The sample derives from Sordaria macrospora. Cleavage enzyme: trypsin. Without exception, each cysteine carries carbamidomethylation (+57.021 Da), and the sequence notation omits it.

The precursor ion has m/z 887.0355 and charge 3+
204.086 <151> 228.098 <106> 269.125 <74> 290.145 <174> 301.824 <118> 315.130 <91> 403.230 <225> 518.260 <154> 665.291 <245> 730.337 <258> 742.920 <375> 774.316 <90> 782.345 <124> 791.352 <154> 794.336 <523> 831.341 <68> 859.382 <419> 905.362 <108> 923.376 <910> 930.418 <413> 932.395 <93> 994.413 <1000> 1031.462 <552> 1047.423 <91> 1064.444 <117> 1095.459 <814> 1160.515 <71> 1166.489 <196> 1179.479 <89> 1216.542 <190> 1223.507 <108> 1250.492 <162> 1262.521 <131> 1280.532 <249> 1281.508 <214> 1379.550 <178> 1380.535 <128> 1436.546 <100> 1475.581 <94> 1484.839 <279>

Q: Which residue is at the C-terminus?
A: R, arginine.

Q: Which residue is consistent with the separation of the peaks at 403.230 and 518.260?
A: The interval measures 115.030 and matches aspartate (D), residue mass 115.027.

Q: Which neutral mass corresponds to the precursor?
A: It is 2658.085 Da, since (m/z − 1.00728) × 3 gives that value.

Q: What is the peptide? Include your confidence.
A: GSTSDTGNKTDDAEGGATAEEM[Oxidation]DLDR
Est. probability: 99%

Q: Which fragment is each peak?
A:
994.41 y8
923.38 y7
1095.46 y9
1031.46 y9-64
794.34 y6
859.38 y7-64
930.42 y8-64
730.34 y6-64
1280.53 y12
665.29 y5
403.23 y3
1166.49 y10
1216.54 y12-64
1379.55 b14
290.15 y2
1250.49 b13
518.26 y4
1262.52 y12-18
1064.44 b11
1223.51 y11
905.36 y7-18
228.10 b3-18
1475.58 b16-18
932.40 b10-17
1047.42 b11-17
315.13 b4-18
774.32 b17-17^2
1179.48 b12
831.34 b9-17

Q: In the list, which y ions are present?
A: y2, y3, y4, y5, y6, y7, y8, y9, y10, y11 and y12.